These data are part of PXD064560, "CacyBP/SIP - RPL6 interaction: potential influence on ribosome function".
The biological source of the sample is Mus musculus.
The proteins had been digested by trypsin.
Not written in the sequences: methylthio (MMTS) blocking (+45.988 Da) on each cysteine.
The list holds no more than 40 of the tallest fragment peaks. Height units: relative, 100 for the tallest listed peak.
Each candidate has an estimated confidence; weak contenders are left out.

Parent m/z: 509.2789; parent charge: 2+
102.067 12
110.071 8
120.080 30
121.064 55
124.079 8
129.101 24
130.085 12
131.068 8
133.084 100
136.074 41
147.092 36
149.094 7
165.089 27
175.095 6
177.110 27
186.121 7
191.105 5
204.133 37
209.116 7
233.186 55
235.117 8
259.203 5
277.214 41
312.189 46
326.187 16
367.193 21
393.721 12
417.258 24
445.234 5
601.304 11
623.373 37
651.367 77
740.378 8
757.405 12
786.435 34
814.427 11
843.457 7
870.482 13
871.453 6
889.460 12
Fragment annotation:
204.133,y2+ +GK
367.193,y3+ +Y
601.304,y5+ +PH
757.405,y6+ +R
870.482,y7+ +L
417.258,b3+ +FLR
651.367,b5+ +PH
326.187,b5++
814.427,b6+ +Y
871.453,b7+ +G
129.101,y1-H2O+
130.085,y1-NH3+
186.121,y2-H2O+
740.378,y6-NH3+
623.373,a5+
786.435,a6+
843.457,a7+
110.071,immonium H
120.080,immonium F
136.074,immonium Y
Candidates, best first: {"FLRPHYGK": "99%"}
Modifications: none
Monoisotopic mass: 1016.5556 Da
Precursor mass error: -12.1 ppm
Matched intensity: 48%
Backbone bonds with an ion: 6 of 7
Protein's organism: Mus musculus
Neutral mass: 1016.543 Da
Residues whose order the peaks leave open: P4-H5